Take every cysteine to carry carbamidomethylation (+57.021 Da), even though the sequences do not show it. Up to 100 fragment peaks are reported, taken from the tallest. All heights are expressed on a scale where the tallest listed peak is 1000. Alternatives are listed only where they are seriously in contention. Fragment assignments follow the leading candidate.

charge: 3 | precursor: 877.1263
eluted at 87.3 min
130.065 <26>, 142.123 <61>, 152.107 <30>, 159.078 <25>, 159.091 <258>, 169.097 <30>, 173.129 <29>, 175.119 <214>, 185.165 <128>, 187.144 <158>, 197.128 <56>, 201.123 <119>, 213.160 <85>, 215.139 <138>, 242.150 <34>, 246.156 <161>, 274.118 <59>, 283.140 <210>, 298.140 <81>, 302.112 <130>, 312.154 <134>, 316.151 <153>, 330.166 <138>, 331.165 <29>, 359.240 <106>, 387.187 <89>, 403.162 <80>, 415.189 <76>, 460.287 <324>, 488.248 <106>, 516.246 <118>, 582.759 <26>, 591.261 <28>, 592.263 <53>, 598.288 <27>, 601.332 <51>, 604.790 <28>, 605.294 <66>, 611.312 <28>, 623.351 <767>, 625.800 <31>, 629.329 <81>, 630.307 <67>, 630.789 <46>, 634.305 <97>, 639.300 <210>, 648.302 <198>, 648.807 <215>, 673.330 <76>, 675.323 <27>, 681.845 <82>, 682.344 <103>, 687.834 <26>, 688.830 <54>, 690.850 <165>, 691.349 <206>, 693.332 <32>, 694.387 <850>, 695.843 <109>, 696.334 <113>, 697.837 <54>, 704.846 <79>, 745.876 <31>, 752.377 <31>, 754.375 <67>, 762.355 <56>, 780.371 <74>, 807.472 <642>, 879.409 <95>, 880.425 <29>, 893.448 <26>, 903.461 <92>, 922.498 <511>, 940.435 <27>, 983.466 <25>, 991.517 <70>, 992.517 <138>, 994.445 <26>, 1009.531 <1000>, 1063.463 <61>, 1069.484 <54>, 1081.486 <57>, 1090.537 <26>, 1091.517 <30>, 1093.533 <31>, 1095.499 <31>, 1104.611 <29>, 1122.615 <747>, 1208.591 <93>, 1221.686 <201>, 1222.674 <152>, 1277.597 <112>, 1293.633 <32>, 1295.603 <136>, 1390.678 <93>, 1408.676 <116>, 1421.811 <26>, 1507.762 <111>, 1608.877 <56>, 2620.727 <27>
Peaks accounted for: 175.12 -> y(1), 246.16 -> y(2), 359.24 -> y(3), 460.29 -> y(4), 623.35 -> y(5), 694.39 -> y(6), 807.47 -> y(7), 922.50 -> y(8), 1009.53 -> y(9), 1122.62 -> y(10), 1221.69 -> y(11), 1421.81 -> y(13), 215.14 -> b(2), 330.17 -> b(3), 516.25 -> b(4), 629.33 -> b(5), 1093.53 -> b(9), 604.79 -> b(10)^2, 1295.60 -> b(11), 648.30 -> b(11)^2, 1408.68 -> b(12), 704.85 -> b(12)^2, 1507.76 -> b(13), 754.38 -> b(13)^2, 991.52 -> y(9)-H2O, 1104.61 -> y(10)-H2O, 197.13 -> b(2)-H2O, 312.15 -> b(3)-H2O, 1277.60 -> b(11)-H2O, 639.30 -> b(11)-H2O^2, 1390.68 -> b(12)-H2O, 695.84 -> b(12)-H2O^2, 696.33 -> b(12)-NH3^2, 187.14 -> a(2), 488.25 -> a(4), 601.33 -> a(5), 173.13 -> internal SL-CO, 185.17 -> internal LV-CO, 201.12 -> internal SL, 213.16 -> internal LV, 242.15 -> internal IQ, 274.12 -> internal DW-CO, 298.14 -> internal DSL-H2O, 302.11 -> internal DW, 316.15 -> internal DSL, 387.19 -> internal ADSL, 403.16 -> internal TDW, 159.09 -> imm(W), 331.17 -> b(3) 13C, 648.81 -> b(11)^2 13C, 1222.67 -> y(11) 13C
Sequence: LTDWIQQHADSLVLSDLAYTLAR (99%)
PTMs: none | Elemental formula: C118H185N31O37 | Theoretical neutral mass: 2628.3548 Da | Intensity explained: 77% | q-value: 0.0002 | Protein match: Phthioceranic/hydroxyphthioceranic acid synthase (pks2, P9WQE9) | Protein's organism: Mycobacterium tuberculosis | Precursor neutral mass: 2628.357 Da

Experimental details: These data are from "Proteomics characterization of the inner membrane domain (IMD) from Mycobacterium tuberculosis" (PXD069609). The biological material was derived from Mycobacterium tuberculosis TBR27. Conditions of this sample: material: inner membrane domain fraction; medium: Middlebrook 7H9 with OADC. Proteolysis: trypsin. Measurements were performed with Q Exactive as the instrument.